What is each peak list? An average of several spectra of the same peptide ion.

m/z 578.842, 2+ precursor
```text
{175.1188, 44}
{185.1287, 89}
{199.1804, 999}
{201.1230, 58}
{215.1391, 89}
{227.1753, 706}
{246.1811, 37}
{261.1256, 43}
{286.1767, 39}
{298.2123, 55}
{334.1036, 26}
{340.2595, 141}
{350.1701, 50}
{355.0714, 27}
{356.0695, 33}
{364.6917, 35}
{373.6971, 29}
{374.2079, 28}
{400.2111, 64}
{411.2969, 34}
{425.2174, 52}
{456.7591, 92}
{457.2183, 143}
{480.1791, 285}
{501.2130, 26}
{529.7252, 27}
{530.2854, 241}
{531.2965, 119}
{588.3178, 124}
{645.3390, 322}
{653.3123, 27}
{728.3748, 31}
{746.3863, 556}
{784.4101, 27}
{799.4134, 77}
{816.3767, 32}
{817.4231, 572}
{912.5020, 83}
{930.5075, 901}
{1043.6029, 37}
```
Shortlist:
#1 LILATGGPGMVK [99%]
Molecular formula: C52H93N13O14S
Monoisotopic mass: 1155.6686 Da
Intensity explained: 78%
Protein's organism: Escherichia coli
Assignments: 185.13 LA internal | 199.18 a(2) | 227.18 b(2) | 246.18 y(2) | 286.18 LAT internal | 298.21 ILA internal | 340.26 b(3) | 364.69 y(8)-18^2 | 373.70 y(8)^2 | 400.21 y(9)-18^2 | 411.30 b(4) | 531.30 y(5) | 588.32 y(6) | 645.34 y(7) | 728.37 y(8)-18 | 746.39 y(8) | 799.41 y(9)-18 | 817.42 y(9) | 912.50 y(10)-18 | 930.51 y(10)

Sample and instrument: The sample comes from Escherichia coli. Spectra were acquired by HCD fragmentation.